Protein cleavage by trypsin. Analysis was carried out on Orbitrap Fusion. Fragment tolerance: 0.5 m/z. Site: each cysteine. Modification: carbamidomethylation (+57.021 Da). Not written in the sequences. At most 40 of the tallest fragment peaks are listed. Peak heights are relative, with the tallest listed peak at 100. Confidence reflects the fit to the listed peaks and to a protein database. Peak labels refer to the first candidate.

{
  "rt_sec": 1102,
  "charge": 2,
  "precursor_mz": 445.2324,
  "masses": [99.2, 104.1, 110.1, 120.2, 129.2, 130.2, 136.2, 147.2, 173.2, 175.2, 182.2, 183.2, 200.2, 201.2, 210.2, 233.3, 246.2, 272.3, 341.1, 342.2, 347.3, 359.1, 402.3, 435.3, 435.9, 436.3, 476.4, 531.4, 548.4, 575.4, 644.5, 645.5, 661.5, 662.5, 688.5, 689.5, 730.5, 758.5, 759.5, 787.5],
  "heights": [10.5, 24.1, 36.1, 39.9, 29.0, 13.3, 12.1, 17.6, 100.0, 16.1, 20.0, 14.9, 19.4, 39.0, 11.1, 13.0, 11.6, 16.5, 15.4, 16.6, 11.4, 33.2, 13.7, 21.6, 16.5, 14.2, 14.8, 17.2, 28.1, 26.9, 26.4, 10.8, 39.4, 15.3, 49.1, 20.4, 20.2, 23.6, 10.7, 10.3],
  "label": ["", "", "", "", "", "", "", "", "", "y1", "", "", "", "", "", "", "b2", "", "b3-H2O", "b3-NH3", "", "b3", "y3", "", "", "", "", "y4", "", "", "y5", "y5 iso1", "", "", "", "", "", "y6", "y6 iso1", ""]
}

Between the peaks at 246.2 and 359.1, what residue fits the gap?
Here the gap is 112.9, a match for leucine or isoleucine (L/I) with its residue mass of 113.1.

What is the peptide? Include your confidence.
MNLENLR
How sure: confident

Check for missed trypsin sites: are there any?
There are none.